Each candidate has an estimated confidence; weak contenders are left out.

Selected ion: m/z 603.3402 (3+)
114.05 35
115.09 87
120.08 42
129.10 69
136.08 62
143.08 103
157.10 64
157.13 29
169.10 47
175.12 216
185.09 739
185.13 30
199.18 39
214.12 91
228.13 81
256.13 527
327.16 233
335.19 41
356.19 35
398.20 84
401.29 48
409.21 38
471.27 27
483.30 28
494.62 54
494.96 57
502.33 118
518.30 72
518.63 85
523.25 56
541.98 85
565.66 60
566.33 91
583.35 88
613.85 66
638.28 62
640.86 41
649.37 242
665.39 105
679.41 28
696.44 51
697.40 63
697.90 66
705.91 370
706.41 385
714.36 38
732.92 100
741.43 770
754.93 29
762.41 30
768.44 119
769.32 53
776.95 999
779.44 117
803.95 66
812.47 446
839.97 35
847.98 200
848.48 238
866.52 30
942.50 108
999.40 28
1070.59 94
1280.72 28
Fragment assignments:
mz,ion
114.05,b1
115.09,internal-AA-CO
136.08,Imm-Y
143.08,internal-AA
157.10,a2
157.13,internal-AL-CO
175.12,y1
185.09,b2
185.13,internal-AL
214.12,internal-AAA
228.13,a3
256.13,b3
327.16,b4
398.20,b5
409.21,y3
518.30,y13+++
518.63,y13+++ 13C
541.98,y14+++
565.66,y15+++
640.86,y10-NH3++
649.37,y10++
697.40,y11-NH3++
697.90,y11-NH3++ 13C
705.91,y11++
706.41,y11++ 13C
732.92,y12-NH3++
741.43,y12++
768.44,y13-NH3++
776.95,y13++
803.95,y14-NH3++
812.47,y14++
847.98,y15++
848.48,y15++ 13C
1280.72,y10-NH3
Best match: [Acetyl]-AAAAALDLKKLQYYAR, 90%
Modified residues: acetylation on the N-terminus | Chemical formula: C83H134N22O23 | Monoisotopic mass: 1806.9992 Da | Explained intensity: 80% | Order taken from the database: D7-Y13, Y14-A15

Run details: Sample origin: Homo sapiens. For these spectra the fragmentation method was HCD.